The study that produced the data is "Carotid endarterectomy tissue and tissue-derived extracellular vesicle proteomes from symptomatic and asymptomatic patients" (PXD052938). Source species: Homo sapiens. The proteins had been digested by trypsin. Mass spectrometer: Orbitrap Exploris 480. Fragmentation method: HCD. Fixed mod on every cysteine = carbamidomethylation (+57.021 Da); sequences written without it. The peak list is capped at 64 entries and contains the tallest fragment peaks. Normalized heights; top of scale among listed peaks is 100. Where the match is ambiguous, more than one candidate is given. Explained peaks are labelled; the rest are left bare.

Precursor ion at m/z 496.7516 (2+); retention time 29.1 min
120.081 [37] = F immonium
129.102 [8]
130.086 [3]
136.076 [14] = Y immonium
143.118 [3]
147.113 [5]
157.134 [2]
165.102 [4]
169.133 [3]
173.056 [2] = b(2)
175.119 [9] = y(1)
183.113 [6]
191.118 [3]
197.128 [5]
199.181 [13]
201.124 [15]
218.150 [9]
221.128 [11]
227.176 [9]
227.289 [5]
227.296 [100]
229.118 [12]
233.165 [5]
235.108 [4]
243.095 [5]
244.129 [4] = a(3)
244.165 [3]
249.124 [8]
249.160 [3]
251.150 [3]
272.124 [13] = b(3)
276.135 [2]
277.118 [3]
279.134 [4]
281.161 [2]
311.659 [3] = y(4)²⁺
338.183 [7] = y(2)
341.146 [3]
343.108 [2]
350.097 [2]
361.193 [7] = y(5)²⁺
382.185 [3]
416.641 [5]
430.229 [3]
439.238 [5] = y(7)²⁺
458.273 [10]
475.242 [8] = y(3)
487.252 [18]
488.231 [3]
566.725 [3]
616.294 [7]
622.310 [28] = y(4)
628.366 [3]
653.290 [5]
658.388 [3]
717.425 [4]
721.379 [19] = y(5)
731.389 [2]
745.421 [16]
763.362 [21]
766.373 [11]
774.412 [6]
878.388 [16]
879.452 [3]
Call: DGVVFHYR, probability 0.99
Modifications: none; Bonds covered: 7 of 7; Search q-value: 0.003; Protein: Versican core protein (VCAN, P13611); Taxon: Homo sapiens; Neutral mass: 991.489 Da; Peptide ends: one end was not made by the enzyme; Residues whose order the peaks leave open: none